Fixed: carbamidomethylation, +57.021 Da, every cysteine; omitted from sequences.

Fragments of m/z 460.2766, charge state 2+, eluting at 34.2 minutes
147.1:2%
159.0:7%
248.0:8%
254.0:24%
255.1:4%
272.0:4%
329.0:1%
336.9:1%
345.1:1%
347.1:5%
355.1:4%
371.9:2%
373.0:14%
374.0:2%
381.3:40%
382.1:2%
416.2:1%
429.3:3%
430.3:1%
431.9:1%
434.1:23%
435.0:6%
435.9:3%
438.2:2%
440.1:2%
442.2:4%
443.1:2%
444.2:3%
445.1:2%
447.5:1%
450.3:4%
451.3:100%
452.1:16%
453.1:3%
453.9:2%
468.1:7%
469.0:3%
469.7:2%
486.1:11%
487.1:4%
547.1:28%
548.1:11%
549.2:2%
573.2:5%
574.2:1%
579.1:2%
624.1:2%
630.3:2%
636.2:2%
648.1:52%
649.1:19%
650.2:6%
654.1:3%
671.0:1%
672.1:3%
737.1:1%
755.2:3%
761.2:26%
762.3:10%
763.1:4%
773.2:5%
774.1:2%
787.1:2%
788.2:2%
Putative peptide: GTITLSVTK
Probability: 99%
Also possible: none
Elemental formula: C40H74N10O14
Share of listed intensity explained: 81%
Cleavages seen: 7 of 8
Identified fragments:
147.1:2% y1
159.0:7% b2
248.0:8% y2
254.0:24% b3-H2O
255.1:4% unknown
272.0:4% b3
329.0:1% unknown
336.9:1% unknown
345.1:1% unknown
347.1:5% y3
355.1:4% b4-H2O
371.9:2% unknown
373.0:14% b4
374.0:2% b4 isotope
381.3:40% y7++
382.1:2% unknown
416.2:1% unknown
429.3:3% unknown
430.3:1% unknown
431.9:1% unknown
434.1:23% y4
435.0:6% y4 isotope
435.9:3% unknown
438.2:2% unknown
440.1:2% unknown
442.2:4% unknown
443.1:2% unknown
444.2:3% unknown
445.1:2% unknown
447.5:1% unknown
450.3:4% unknown
451.3:100% prec-H2O++
452.1:16% unknown
453.1:3% unknown
453.9:2% unknown
468.1:7% b5-H2O
469.0:3% unknown
469.7:2% unknown
486.1:11% b5
487.1:4% b5 isotope
547.1:28% y5
548.1:11% y5 isotope
549.2:2% unknown
573.2:5% b6
574.2:1% b6 isotope
579.1:2% unknown
624.1:2% unknown
630.3:2% unknown
636.2:2% unknown
648.1:52% y6
649.1:19% y6 isotope
650.2:6% unknown
654.1:3% unknown
671.0:1% unknown
672.1:3% b7
737.1:1% unknown
755.2:3% b8-H2O
761.2:26% y7
762.3:10% y7 isotope
763.1:4% unknown
773.2:5% b8
774.1:2% b8 isotope
787.1:2% unknown
788.2:2% unknown

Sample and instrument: Digestion of the proteins employed trypsin. Fragmentation technique: CID. The fragment scans are low resolution (about ±0.5 m/z).